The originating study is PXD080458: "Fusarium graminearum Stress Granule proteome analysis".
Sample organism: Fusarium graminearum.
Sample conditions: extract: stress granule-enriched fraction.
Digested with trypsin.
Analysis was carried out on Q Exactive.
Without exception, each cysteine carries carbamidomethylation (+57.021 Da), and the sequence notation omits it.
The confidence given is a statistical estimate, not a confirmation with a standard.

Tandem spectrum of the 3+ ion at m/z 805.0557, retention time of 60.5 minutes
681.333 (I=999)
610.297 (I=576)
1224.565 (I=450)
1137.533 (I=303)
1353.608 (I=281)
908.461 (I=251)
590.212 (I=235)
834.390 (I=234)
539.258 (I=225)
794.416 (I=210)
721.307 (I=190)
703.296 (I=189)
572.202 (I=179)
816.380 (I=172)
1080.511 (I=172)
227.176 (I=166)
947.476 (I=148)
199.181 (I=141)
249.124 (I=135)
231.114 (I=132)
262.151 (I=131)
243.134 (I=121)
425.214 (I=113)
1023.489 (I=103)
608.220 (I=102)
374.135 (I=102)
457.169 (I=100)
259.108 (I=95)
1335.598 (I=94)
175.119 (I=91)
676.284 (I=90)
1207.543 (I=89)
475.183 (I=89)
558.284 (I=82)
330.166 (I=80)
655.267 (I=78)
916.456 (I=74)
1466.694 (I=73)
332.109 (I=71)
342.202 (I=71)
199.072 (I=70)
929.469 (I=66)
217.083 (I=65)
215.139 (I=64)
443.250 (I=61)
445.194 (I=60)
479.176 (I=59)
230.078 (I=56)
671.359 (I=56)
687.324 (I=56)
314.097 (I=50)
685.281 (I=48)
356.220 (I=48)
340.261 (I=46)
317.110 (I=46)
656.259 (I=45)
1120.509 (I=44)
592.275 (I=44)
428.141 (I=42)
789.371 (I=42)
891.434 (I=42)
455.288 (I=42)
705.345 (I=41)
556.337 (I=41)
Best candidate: EFDTDILLIESGGDNLAANYSR - secure, 99%
Formula: C104H161N27O39; Error: +0.3 ppm; Matched intensity: 86%; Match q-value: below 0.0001; Observed mass: 2412.145 Da
Interpreted peaks: {"175.12": "y1", "199.07": "DT-H2O internal", "199.18": "IL-CO internal", "215.14": "IE-CO internal", "217.08": "DT internal", "227.18": "IL internal", "230.08": "DN internal", "243.13": "IE internal", "249.12": "a2", "259.11": "b2-H2O", "262.15": "y2", "314.10": "DTD-H2O internal", "317.11": "SGGD internal", "330.17": "TDI internal", "332.11": "DTD internal", "340.26": "ILL internal", "342.20": "DIL internal", "356.22": "LIE internal", "374.14": "b3-H2O", "425.21": "y3", "443.25": "TDIL internal", "445.19": "DTDI internal", "455.29": "DILL internal", "475.18": "b4-H2O", "479.18": "FDTD internal", "539.26": "y4", "590.21": "b5-H2O", "608.22": "b5", "610.30": "y5", "681.33": "y6", "703.30": "b6-H2O", "721.31": "b6", "794.42": "y7", "816.38": "b7-H2O", "834.39": "b7", "891.43": "y8-NH3", "908.46": "y8", "929.47": "b8-H2O", "947.48": "b8", "1023.49": "y9", "1080.51": "y10", "1120.51": "y11-NH3", "1137.53": "y11", "1207.54": "y12-NH3", "1224.57": "y12", "1335.60": "y13-H2O", "1353.61": "y13", "1466.69": "y14"}